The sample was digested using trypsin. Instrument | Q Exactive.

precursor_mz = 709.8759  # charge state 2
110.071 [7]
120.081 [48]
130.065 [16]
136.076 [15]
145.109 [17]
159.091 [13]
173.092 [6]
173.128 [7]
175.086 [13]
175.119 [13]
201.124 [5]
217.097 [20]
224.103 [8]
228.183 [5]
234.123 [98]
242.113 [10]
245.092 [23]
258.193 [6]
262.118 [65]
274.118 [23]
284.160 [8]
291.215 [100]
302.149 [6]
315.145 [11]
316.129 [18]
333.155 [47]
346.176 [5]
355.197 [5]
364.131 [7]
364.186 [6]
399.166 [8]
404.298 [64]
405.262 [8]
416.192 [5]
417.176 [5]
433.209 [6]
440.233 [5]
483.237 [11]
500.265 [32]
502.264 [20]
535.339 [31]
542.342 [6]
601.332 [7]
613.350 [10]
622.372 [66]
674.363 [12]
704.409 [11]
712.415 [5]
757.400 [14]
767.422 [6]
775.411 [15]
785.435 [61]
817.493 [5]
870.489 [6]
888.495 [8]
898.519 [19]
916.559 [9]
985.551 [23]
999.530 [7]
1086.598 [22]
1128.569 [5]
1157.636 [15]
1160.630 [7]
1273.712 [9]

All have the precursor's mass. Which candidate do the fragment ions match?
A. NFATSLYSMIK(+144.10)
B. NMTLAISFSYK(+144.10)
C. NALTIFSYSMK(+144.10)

A - NFATSLYSMIK(+144.10). Counting the matched b and y ions gives 11 for A, 3 for B and 1 for C.

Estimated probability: 99%
Annotation:
291.22 y1
404.30 y2
535.34 y3
622.37 y4
785.44 y5
898.52 y6
985.55 y7
1086.60 y8
1157.64 y9
262.12 b2
333.16 b3
767.42 y5-H2O
245.09 b2-NH3
315.15 b3-H2O
316.13 b3-NH3
416.19 b4-H2O
417.18 b4-NH3
234.12 a2
173.09 internal AT
173.13 internal SL-CO
201.12 internal SL
346.18 internal SLY-H2O
364.19 internal SLY
120.08 immonium F
136.08 immonium Y
145.11 whole tag